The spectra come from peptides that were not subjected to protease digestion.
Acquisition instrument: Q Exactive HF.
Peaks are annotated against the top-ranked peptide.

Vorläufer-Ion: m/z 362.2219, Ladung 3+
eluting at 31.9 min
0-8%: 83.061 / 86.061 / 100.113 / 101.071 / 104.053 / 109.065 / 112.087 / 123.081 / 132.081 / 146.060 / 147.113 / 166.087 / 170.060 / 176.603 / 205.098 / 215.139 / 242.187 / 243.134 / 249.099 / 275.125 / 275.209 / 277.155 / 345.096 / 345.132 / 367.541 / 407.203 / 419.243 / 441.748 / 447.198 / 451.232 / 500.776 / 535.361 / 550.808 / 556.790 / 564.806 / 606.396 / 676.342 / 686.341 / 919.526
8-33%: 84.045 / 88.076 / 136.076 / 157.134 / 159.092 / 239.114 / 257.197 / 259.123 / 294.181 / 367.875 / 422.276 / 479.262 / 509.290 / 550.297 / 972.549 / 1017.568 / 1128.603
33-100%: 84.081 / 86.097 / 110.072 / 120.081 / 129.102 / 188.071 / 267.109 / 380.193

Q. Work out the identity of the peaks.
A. y1 166.087, y2 294.181, y3 422.276, y4 535.361, y5 606.396, b2 267.109, b3 380.193, b4 479.262, b5 550.297, y2-NH3 277.155, b2-H2O 249.099, a2 239.114, int EI-CO 215.139, int IK 242.187, int EI 243.134, int KK 257.197, imm E-H2O 84.045, imm K-NH3 84.081, imm L/I 86.097, imm H 110.072, imm F 120.081

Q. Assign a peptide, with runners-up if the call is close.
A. HEIVAIKKF (prob. 99%)